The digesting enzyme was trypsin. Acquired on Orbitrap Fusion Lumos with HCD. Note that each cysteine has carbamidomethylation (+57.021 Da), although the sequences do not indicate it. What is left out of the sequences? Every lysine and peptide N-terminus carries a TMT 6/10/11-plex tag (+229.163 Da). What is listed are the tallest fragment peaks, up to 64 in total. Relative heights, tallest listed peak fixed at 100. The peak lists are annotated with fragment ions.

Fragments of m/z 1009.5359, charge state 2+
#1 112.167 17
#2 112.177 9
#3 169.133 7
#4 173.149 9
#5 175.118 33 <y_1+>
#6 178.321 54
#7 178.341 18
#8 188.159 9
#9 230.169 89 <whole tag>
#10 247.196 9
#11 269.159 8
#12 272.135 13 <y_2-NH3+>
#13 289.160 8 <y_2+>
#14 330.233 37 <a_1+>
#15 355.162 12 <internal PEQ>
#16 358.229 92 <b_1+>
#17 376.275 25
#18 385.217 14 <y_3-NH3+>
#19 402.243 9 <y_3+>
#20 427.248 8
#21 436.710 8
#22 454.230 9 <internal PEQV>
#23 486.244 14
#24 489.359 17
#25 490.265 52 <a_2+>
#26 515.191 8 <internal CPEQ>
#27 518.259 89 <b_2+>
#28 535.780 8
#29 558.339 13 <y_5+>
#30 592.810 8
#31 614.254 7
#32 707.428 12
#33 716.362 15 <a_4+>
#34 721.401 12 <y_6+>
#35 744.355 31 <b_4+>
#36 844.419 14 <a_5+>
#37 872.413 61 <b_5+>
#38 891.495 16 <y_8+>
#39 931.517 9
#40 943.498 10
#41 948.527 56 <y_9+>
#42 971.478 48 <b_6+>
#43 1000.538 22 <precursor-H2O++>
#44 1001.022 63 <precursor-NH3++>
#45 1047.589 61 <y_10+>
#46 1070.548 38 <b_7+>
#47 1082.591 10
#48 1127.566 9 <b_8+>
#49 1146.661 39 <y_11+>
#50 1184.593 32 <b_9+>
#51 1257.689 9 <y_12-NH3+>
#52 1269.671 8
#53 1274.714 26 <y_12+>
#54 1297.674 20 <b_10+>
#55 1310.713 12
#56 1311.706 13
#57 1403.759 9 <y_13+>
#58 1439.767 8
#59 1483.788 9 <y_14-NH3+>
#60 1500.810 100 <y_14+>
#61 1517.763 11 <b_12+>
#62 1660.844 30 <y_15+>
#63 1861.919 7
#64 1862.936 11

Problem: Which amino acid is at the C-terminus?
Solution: Arginine, symbol R.

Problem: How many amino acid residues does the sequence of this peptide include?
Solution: Residue count: 16.

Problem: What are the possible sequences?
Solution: QCPEQVVGGIYGVLNR (prob. 99%)

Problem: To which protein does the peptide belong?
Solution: Elongation factor 2 (EEF2, P13639), residues 750 to 765.

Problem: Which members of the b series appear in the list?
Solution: b1, b2, b4, b5, b6, b7, b8, b9, b10 and b12.

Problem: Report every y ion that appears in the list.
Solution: y1, y2, y3, y5, y6, y8, y9, y10, y11, y12, y13, y14 and y15.